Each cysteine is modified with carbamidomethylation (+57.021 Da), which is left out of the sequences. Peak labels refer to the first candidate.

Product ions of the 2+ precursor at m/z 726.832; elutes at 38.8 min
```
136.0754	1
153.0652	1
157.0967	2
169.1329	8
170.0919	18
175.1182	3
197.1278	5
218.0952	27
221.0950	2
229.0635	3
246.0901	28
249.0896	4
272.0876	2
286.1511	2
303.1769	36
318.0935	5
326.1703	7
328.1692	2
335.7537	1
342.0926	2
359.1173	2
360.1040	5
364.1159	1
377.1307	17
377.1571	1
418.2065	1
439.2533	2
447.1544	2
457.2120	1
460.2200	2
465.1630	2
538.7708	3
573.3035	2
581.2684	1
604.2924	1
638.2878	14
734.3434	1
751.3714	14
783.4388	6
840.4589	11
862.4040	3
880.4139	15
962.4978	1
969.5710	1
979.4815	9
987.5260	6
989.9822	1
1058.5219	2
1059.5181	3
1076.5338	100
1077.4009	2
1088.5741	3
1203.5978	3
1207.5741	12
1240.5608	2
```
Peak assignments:
m/z 175.1182: y1
m/z 303.1769: y2
m/z 418.2065: y3
m/z 581.2684: y4
m/z 638.2878: y5
m/z 751.3714: y6
m/z 880.4139: y7
m/z 979.4815: y8
m/z 1076.5338: y9
m/z 538.7708: y9 2+
m/z 1207.5741: y10
m/z 604.2924: y10 2+
m/z 246.0901: b2
m/z 377.1307: b3
m/z 286.1511: y2-NH3
m/z 734.3434: y6-NH3
m/z 862.4040: y7-H2O
m/z 1058.5219: y9-H2O
m/z 229.0635: b2-NH3
m/z 359.1173: b3-H2O
m/z 360.1040: b3-NH3
m/z 218.0952: a2
m/z 169.1329: internal-PV-CO
m/z 197.1278: internal-PV
m/z 326.1703: internal-PVE
m/z 328.1692: internal-MPV
m/z 439.2533: internal-PVEL
m/z 457.2120: internal-MPVE
m/z 136.0754: imm. Y
Proposed peptide: NMMPVELGYDQR [99%]
Bonds covered: 10 of 11; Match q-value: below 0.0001; Protein's organism: Flavobacterium johnsoniae; Precursor neutral mass: 1451.649 Da; Order not shown by the fragments: N1-M2

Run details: Organism: Flavobacterium johnsoniae UW101. Recorded for this sample: strain: UW101; extract: SDS-PAGE gel bands, trypsin digest. Digestion was done with trypsin. Measurements were performed with Orbitrap Fusion Lumos as the instrument.